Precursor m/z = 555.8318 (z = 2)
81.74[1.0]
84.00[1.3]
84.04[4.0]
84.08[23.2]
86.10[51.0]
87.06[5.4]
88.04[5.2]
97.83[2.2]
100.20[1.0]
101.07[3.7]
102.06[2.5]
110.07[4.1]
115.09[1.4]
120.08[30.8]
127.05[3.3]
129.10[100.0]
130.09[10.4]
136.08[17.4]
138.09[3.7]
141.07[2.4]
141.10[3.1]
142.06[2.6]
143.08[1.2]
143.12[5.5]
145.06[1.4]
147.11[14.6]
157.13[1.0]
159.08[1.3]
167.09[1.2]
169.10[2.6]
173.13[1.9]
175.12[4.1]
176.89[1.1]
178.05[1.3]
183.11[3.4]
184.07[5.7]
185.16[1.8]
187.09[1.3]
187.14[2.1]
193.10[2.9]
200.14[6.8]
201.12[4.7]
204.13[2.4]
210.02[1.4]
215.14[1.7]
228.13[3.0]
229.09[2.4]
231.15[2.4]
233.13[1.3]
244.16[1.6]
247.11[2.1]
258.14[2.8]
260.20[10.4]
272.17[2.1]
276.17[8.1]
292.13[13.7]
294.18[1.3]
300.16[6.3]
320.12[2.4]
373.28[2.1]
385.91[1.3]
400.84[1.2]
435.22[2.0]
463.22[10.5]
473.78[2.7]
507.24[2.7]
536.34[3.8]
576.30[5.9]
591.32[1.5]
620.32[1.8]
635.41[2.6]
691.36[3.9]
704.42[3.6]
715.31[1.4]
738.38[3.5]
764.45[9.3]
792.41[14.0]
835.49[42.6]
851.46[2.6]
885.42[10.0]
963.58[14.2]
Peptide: FKAEVYILK (confidence 0.99)
Mods: none
Chemical formula: C55H87N11O13
Theoretical neutral mass: 1109.6485 Da
Explained intensity: 68%
Backbone bonds with an ion: 8 of 8
Source protein: Elongation factor Tu (tuf, A5FIJ9)
Location: 306-314
Organism: Flavobacterium johnsoniae
Observed mass: 1109.649 Da
Order not fixed by the main ion series: none
Ions assigned: immonium E-H2O 84.04, immonium K-NH3 84.08, immonium L/I 86.10, immonium E 102.06, immonium F 120.08, y1-H2O 129.10, y1-NH3 130.09, immonium Y 136.08, y1 147.11, internal KA 200.14, y2 260.20, b2 276.17, internal AEV 300.16, y3 373.28, internal AEVY 463.22, y8-NH3++ 473.78, y4 536.34, y5 635.41, b6 738.38, y6 764.45, y7 835.49, b7 851.46, y8 963.58

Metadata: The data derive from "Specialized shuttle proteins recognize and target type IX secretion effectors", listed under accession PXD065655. Derived from Flavobacterium johnsoniae. Experimental condition: strain: CJ1827 (streptomycin-resistant derivative of ATCC 17061); material: cell lysate; medium: Casitone Yeast Extract (CYE); extract: anti-GFP co-immunoprecipitation after DSSO cross-linking. Protein digestion was performed with trypsin. The data come from Q Exactive Plus. The software merged each recognised isotope cluster into one peak at charge 1.